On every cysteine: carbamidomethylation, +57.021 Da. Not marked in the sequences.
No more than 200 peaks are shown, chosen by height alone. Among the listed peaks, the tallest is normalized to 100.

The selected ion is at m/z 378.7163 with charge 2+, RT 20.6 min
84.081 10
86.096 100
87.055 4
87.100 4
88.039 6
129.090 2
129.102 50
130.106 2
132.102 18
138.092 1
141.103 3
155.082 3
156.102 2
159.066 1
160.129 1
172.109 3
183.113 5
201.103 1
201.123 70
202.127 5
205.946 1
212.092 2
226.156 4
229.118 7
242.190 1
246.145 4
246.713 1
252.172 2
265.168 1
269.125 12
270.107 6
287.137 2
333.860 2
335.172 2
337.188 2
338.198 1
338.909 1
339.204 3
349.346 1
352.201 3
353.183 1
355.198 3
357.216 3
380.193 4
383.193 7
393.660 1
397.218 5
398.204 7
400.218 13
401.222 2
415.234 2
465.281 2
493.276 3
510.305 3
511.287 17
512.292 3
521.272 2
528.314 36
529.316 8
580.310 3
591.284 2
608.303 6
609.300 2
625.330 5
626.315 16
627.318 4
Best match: DLKPGNL 0.75
Explained peaks:
y1	132.102
y2	246.145
y4	400.218
y5	528.314
b2	229.118
b3	357.216
b5	511.287
b6	625.330
y4-NH3	383.193
b3-H2O	339.204
b5-H2O	493.276
b6-NH3	608.303
a1	88.039
a2	201.123
internal-PG	155.082
internal-KP	226.156
internal-PGN	269.125
internal-KPGN	397.218
imm(K-NH3)	84.081
imm(L/I)	86.096
imm(N)	87.055
imm(L/I) M+1	87.100
a2 M+1	202.127
y4 M+1	401.222
b5 M+1	512.292
y5 M+1	529.316
b6-NH3 M+1	609.300

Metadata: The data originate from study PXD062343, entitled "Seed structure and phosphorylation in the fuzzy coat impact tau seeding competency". The biological source of the sample is Homo sapiens. The study asks how tau filament core structure and phosphorylation of the disordered fuzzy coat affect tau seeding in primary neurons and mice. For the proteomics part, tau was phosphorylated in vitro with single kinases (CK1 delta, GSK3 beta, SAPK4) or a combination of all three. Excised gel bands were analysed by LC-MS/MS to map phosphorylation sites against untreated tau, with one run per treatment. Recorded for this sample: treatment: GSK3 beta + SAPK4 (MAPK13) + CK1 delta kinases. Protein cleavage by trypsin. Instrument and fragmentation method: Orbitrap Exploris 480, HCD.